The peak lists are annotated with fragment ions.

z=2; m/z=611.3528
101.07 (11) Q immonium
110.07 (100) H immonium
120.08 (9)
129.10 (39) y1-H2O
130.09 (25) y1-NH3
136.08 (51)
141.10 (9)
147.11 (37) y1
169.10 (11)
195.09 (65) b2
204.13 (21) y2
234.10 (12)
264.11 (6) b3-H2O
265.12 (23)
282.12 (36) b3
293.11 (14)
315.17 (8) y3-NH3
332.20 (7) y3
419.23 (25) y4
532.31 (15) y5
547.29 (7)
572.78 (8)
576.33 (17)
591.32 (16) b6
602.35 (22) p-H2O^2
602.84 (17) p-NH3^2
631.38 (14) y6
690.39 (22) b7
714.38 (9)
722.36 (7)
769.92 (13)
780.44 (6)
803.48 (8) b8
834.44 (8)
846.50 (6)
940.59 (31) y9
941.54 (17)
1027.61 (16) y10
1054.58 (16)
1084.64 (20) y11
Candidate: HGSPLVVISQGK, 0.99
Mods: none
Molecular formula: C54H92N16O16
Monoisotopic mass: 1220.6877 Da
Intensity explained: 70%
Backbone bonds with an ion: 9 of 11
Protein: Dihydropyrimidinase-related protein 1 (Crmp1, P97427)
Position in protein: 440-451
Neutral mass: 1220.691 Da

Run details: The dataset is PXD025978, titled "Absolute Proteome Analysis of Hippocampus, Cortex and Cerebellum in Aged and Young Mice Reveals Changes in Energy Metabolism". Species: Mus musculus. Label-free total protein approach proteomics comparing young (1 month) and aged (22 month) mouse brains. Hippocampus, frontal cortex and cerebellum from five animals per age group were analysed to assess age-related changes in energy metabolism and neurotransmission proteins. The sample: strain: C57BL/10J; extract: SDS lysate, MED FASP LysC and trypsin digest. Protein digestion was performed with trypsin. For these measurements the instrument was Q Exactive HF and fragmentation was done by HCD.